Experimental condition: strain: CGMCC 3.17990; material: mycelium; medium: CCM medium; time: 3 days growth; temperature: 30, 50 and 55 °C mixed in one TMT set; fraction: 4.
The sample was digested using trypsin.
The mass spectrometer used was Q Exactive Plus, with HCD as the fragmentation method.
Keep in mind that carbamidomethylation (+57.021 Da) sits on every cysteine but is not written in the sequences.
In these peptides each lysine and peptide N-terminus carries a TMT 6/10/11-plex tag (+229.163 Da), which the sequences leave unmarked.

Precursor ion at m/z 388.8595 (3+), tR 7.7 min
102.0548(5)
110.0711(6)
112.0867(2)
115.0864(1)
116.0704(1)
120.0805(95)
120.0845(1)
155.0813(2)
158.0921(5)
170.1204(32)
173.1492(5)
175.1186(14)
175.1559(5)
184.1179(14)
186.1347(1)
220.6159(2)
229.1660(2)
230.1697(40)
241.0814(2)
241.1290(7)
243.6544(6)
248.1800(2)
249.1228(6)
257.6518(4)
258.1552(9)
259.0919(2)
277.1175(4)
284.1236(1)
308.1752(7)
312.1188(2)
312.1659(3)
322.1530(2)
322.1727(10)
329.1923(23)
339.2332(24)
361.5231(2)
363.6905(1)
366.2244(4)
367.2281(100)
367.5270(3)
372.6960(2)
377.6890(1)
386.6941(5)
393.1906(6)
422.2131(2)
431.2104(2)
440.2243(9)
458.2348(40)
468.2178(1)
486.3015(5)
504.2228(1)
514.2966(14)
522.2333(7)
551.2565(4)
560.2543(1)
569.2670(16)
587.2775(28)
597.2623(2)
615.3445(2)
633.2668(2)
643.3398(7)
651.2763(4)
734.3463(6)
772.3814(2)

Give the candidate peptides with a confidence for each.
HFEEAM[Oxidation]R
Match confidence: 0.99

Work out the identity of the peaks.
ion	m/z
b1	367.2281
immonium F	120.0805
y4-CH4SO	458.2348
tag ion	230.1697
y5-CH4SO	587.2775
a1	339.2332
y3-CH4SO	329.1923
b1++	184.1179
b2	514.2966
y1	175.1186
b3++	322.1727
y2-CH4SO	258.1552
y4	522.2333
b3	643.3398
y3	393.1906
y6-CH4SO	734.3463
int(FE-CO)	249.1228
immonium H	110.0711
immonium E	102.0548
y1-NH3	158.0921
b4++	386.6941
a2	486.3015
y5	651.2763
b2++	257.6518
int(FE)	277.1175
prec-CH4SO+++	367.5270
b4	772.3814
immonium R-NH3	112.0867
int(EE-H2O)	241.0814
int(EE)	259.0919
b5++	422.2131
a3	615.3445
y5-H2O	633.2668
y2	322.1530
y4-H2O	504.2228
b4-H2O++	377.6890

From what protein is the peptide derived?
Putative cell division control protein (CTHT_0027280, G0S6Y2, Chaetomium thermophilum), residues 753 to 759.

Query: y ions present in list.
y1, y2, y3, y4 and y5.

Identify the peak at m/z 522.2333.
The peak at m/z 522.2333 is the ion y4, which here means the last 4 residues (EAMR), charge 1+.

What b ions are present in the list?
b1, b2, b3, b4 and b5.